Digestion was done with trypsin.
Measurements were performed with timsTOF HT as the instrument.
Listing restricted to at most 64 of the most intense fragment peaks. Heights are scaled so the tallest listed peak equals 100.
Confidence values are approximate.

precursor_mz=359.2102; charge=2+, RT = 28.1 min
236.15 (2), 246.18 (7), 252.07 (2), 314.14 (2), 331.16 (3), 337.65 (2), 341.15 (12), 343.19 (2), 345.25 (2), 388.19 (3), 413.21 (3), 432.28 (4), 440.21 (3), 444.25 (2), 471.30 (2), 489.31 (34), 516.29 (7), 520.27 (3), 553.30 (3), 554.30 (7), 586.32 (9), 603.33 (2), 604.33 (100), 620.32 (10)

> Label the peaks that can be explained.
- 236.15: y5-H2O++
- 246.18: y2
- 345.25: y3
- 432.28: y4
- 471.30: y5-H2O
- 489.31: y5
- 553.30: b6-H2O
- 586.32: y6-H2O
- 604.33: y6

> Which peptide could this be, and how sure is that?
IDGSVVK 99%

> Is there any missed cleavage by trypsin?
No, none.

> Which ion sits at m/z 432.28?
It is y4 at m/z 432.28: the last 4 residues (SVVK), charge 1+.

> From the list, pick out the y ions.
y2, y3, y4, y5 and y6.